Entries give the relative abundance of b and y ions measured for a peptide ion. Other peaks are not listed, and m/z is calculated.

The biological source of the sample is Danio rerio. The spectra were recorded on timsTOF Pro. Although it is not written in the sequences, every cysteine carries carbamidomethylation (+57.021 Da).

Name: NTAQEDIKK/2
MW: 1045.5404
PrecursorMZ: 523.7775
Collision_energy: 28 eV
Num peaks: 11
275.2078 61 y(2)
287.1350 30 b(3)
388.2918 72 y(3)
415.1936 79 b(4)
503.3188 35 y(4)
544.2361 51 b(5)
632.3614 48 y(5)
760.4199 61 y(6)
772.3472 25 b(7)
831.4570 100 y(7)
932.5048 41 y(8)

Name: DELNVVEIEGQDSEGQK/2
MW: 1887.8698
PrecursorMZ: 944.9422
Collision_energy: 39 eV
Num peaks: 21
245.0768 33 b(2)
275.1714 28 y(2)
332.1928 39 y(3)
358.1609 65 b(3)
461.2354 27 y(4)
472.2038 92 b(4)
548.2675 37 y(5)
571.2722 100 b(5)
663.2944 49 y(6)
670.3406 23 b(6)
791.3530 27 y(7)
799.3832 33 b(7)
848.3745 67 y(8)
912.4673 41 b(8)
977.4171 34 y(9)
1041.5099 16 b(9)
1090.5011 13 y(10)
1219.5437 13 y(11)
1318.6121 23 y(12)
1417.6805 21 y(13)
1531.7235 13 y(14)

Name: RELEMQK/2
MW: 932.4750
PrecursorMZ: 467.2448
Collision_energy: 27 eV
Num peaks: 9
275.1714 9 y(2)
286.1510 21 b(2)
399.2350 33 b(3)
406.2119 29 y(3)
528.2776 100 b(4)
535.2545 8 y(4)
659.3181 43 b(5)
777.3811 2 y(6)
787.3767 35 b(6)

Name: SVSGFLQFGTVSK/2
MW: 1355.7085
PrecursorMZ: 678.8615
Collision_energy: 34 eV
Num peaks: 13
234.1448 59 y(2)
274.1397 10 b(3)
331.1612 28 b(4)
333.2133 49 y(3)
434.2609 28 y(4)
478.2296 40 b(5)
491.2824 75 y(5)
638.3508 100 y(6)
719.3723 21 b(7)
766.4094 29 y(7)
879.4935 66 y(8)
1083.5834 11 y(10)
1170.6154 36 y(11)

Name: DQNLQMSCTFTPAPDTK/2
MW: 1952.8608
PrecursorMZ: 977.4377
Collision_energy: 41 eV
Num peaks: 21
244.0928 34 b(2)
248.1605 34 y(2)
358.1357 78 b(3)
363.1874 24 y(3)
460.2402 80 y(4)
471.2198 59 b(4)
531.2773 34 y(5)
599.2784 100 b(5)
628.3301 66 y(6)
729.3777 75 y(7)
730.3188 65 b(6)
817.3509 24 b(7)
876.4462 30 y(8)
977.3815 59 b(8)
977.4938 83 y(9)
1137.5245 38 y(10)
1224.5565 37 y(11)
1225.4977 45 b(10)
1355.5970 22 y(12)
1423.5980 49 b(12)
1483.6556 22 y(13)

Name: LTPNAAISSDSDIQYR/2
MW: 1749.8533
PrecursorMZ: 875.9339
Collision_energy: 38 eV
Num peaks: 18
338.1823 91 y(2)
426.2347 61 b(4)
466.2408 51 y(3)
497.2718 51 b(5)
568.3090 76 b(6)
579.3250 67 y(4)
681.3930 30 b(7)
694.3519 100 y(5)
768.4250 31 b(8)
781.3839 49 y(6)
855.4570 16 b(9)
896.4108 39 y(7)
983.4429 43 y(8)
1057.5160 13 b(11)
1070.4749 40 y(9)
1183.5590 43 y(10)
1254.5961 43 y(11)
1325.6332 63 y(12)

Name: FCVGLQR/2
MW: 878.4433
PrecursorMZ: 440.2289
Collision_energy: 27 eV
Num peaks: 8
303.1775 14 y(2)
308.1064 10 b(2)
407.1747 2 b(3)
416.2616 9 y(3)
464.1962 5 b(4)
473.2831 100 y(4)
572.3515 81 y(5)
732.3821 26 y(6)